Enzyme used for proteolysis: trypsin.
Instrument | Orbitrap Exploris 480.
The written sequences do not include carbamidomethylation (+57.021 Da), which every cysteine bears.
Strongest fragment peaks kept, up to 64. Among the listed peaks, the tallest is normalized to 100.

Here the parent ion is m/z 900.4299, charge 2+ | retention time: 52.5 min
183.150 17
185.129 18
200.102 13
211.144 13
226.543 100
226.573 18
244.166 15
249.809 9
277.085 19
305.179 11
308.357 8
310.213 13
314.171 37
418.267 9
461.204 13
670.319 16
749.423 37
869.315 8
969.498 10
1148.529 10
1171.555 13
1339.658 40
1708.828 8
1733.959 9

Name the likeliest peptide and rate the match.
LAEM[Oxidation]PADSGYPAYLGTK (99%)

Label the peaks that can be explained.
b2 185.129 | internal-EM[Oxidation] 277.085 | y3 305.179 | b3 314.171 | y4 418.267 | b4 461.204 | y13 2+ 670.319 | y7 749.423 | y9 969.498 | y11 1171.555 | y13 1339.658

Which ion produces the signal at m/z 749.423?
The peak at m/z 749.423 comes from y7, that is, the last 7 residues (PAYLGTK), charge 1+.

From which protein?
V-type proton ATPase catalytic subunit A (DAEQUDRAFT_727260, A0A165Q662, Daedalea quercina), residues 371 to 387 (not unique: other genes encoding it, 1).

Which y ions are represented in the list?
y3, y4, y7, y9, y11 and y13.